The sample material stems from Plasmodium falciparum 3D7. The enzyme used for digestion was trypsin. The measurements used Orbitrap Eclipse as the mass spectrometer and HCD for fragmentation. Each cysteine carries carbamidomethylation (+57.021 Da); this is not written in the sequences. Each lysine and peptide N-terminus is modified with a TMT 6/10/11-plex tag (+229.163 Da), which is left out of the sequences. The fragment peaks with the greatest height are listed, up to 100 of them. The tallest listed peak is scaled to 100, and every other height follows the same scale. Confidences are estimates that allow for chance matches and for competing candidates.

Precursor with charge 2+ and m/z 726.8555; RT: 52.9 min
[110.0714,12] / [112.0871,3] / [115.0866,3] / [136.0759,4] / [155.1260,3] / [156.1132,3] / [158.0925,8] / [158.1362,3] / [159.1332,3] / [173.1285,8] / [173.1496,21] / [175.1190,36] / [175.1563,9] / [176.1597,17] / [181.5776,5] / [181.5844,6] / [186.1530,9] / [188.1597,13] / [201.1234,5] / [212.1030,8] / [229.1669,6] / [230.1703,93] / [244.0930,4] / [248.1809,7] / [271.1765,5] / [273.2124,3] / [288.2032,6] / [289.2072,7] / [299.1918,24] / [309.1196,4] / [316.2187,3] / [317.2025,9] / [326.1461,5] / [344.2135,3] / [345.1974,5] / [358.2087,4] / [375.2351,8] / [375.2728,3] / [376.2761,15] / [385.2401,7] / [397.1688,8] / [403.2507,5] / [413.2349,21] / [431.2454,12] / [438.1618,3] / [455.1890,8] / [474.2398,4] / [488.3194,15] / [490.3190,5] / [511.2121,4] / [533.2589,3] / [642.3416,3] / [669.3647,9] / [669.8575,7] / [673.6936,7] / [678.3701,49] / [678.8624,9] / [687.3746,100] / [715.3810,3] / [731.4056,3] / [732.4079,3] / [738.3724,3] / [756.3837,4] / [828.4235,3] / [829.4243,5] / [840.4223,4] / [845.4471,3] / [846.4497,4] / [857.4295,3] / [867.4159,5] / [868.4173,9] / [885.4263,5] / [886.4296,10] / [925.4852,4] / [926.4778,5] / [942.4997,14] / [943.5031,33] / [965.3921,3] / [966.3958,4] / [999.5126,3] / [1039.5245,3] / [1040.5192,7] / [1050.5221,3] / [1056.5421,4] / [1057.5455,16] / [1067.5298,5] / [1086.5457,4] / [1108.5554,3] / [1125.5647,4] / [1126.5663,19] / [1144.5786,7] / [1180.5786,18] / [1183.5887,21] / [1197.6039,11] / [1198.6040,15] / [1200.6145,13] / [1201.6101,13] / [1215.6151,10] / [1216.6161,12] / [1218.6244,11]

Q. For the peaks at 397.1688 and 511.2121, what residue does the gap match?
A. Subtraction gives 114.0433, which matches the residue mass of asparagine (N) (114.0429).

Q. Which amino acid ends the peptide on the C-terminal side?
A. The residue is arginine (R).

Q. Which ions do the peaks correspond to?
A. 175.1190: y_1, 288.2032: y_2, 375.2351: y_3, 488.3194: y_4, 731.4056: y_6, 845.4471: y_7, 942.4997: y_8, 1056.5421: y_9, 397.1688: b_1, 511.2121: b_2, 965.3921: b_6, 158.0925: y_1-17, 271.1765: y_2-17, 358.2087: y_3-17, 828.4235: y_7-17, 1039.5245: y_9-17, 413.2349: b_2-98, 738.3724: b_5-98, 867.4159: b_6-98, 1067.5298: b_8-98, 112.0871: R-17 immonium, 230.1703: intact tag

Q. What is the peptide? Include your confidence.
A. S(+79.97)NPNNEISLR
Reliability: 99%
Close rivals: none found

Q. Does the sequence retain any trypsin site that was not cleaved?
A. None present.